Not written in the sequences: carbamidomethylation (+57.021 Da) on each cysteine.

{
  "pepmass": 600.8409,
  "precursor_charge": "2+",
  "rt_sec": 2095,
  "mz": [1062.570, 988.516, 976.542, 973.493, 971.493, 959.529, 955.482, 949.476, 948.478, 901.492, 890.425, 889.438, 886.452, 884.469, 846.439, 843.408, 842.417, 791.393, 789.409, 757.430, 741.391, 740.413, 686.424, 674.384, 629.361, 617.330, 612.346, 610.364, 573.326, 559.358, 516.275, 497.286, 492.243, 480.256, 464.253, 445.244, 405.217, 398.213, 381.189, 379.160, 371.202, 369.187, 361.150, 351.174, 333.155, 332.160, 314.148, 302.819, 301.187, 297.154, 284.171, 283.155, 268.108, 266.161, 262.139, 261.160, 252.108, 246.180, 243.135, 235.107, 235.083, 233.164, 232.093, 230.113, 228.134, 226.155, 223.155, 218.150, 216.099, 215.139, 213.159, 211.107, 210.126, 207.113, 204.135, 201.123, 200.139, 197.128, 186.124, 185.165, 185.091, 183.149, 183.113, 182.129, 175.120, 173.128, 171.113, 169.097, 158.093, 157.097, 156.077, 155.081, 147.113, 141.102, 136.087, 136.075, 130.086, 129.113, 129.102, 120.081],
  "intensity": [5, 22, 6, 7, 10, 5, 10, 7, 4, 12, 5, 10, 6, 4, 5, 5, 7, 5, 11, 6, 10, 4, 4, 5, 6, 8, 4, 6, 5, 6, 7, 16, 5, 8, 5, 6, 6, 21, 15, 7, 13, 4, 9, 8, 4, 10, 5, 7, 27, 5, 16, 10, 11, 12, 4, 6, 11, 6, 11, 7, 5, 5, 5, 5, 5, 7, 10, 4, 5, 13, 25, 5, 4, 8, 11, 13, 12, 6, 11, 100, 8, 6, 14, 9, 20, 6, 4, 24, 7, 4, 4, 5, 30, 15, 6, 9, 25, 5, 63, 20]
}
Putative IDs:
1) VISGSFIVNHK (99%)
Modifications: none | Formula: C55H89N15O15 | From protein: Alanine--tRNA ligase (alaS, B4EUV7) | Position in protein: 537-547 | Precursor neutral mass: 1199.667 Da
Ion assignments:
- y1, 147.113
- y2, 284.171
- y3, 398.213
- y4, 497.286
- y5, 610.364
- y6, 757.430
- y8, 901.492
- y9, 988.516
- b2, 213.159
- y1-H2O, 129.102
- y1-NH3, 130.086
- y2-H2O, 266.161
- y3-NH3, 381.189
- y4-NH3, 480.256
- y6-NH3, 740.413
- y8-NH3, 884.469
- y9-NH3, 971.493
- a2, 185.165
- SGS internal, 232.093
- VNH internal, 351.174
- SGSF internal, 379.160
- immonium F, 120.081

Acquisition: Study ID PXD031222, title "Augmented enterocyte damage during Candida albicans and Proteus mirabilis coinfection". The study's record names Candida albicans and Proteus mirabilis HI4320. Recorded for this sample: strain: HI4320; medium: KBM cell culture medium; treatment: none (unconditioned medium); time: 5 h. The peptides come from proteins digested with trypsin. Instrument used: Q Exactive HF.